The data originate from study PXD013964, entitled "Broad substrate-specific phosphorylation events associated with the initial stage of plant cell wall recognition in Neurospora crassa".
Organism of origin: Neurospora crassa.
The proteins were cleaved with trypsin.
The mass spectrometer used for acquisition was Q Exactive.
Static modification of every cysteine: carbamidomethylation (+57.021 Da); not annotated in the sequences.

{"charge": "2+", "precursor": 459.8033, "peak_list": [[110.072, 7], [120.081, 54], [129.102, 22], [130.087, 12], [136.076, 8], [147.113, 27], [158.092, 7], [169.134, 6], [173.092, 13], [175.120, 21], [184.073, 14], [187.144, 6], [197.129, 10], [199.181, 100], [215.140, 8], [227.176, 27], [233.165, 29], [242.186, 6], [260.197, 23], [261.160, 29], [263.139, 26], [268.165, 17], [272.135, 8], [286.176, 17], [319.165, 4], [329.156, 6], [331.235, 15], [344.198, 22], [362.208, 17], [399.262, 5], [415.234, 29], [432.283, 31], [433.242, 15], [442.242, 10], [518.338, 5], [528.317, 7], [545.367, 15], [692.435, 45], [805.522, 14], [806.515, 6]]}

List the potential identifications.
ILFLTALK [firm, 99%]

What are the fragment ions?
y1: 147.113
y2: 260.197
y3: 331.235
y4: 432.283
y5: 545.367
y6: 692.435
y7: 805.522
b2: 227.176
y1-18: 129.102
y1-17: 130.087
y2-18: 242.186
a2: 199.181
TA internal: 173.092
LT-28 internal: 187.144
LT-18 internal: 197.129
LT internal: 215.140
LF-28 internal: 233.165
LF internal: 261.160
LTA-18 internal: 268.165
LTA internal: 286.176
FLT-18 internal: 344.198
FLT internal: 362.208
LTAL internal: 399.262
Imm-F: 120.081

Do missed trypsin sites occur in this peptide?
No missed cleavages.